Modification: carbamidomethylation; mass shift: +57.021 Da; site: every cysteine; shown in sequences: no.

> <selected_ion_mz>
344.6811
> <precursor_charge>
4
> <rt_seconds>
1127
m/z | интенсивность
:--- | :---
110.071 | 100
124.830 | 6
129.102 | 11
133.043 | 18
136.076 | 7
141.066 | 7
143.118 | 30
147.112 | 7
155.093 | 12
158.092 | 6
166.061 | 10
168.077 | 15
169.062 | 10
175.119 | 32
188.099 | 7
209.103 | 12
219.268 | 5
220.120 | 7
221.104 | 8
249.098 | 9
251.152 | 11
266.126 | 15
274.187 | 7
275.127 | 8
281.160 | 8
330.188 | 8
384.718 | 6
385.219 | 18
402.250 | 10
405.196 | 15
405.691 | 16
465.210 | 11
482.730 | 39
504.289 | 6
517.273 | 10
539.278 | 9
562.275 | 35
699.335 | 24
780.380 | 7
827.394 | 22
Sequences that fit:
1. QGLIHQHCQVR, 99%
Mods: only the fixed ones; Chemical formula: C57H94N22O16S; Monoisotopic mass: 1374.6939 Da; Bonds covered: 7 of 10; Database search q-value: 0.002; Precursor neutral mass: 1374.695 Da
Peak assignments: immonium H (110.07), immonium C(cam) (133.04), a2 (158.09), b2-H2O (168.08), b2-NH3 (169.06), y1 (175.12), internal IH (251.15), internal HQ (266.13), y2 (274.19), b3-H2O (281.16), b6-H2O++ (330.19), y3-NH3 (385.22), y6-NH3++ (405.69), y7++ (482.73), y8++ (539.28), y4 (562.28), y5 (699.34), y6 (827.39)

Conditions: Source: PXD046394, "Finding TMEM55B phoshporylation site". Source organism: Homo sapiens. Conditions of this sample: strain: U2OS; material: cells; genotype: TMEM55B wild type-GFP expression (adenovirus); extract: GFP pull-down, gel band, chymotrypsin digest. Note that the data were acquired on Orbitrap Fusion Lumos with HCD fragmentation.